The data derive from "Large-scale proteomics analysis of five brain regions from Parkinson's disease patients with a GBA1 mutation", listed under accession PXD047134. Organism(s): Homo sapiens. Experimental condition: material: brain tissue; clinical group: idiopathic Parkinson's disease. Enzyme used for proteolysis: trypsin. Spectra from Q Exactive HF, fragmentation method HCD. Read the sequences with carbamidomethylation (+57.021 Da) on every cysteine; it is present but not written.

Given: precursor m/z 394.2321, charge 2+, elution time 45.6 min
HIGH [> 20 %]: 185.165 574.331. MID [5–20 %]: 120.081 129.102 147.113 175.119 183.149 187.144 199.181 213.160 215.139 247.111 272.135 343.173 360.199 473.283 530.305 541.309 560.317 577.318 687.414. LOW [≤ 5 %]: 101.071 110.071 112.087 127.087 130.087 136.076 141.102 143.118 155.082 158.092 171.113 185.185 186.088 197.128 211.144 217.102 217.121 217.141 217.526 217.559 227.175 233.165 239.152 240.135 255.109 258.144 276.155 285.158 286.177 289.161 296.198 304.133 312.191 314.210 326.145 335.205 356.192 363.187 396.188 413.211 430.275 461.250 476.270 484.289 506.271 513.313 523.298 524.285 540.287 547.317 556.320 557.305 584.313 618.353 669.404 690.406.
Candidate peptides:
* PLTLSEK (0.80)
Neutral mass: 786.450 Da
Peaks accounted for: 147.113 -> y1, 276.155 -> y2, 363.187 -> y3, 476.270 -> y4, 577.318 -> y5, 289.161 -> y5++, 690.406 -> y6, 211.144 -> b2, 312.191 -> b3, 129.102 -> y1-H2O, 130.087 -> y1-NH3, 258.144 -> y2-H2O, 183.149 -> a2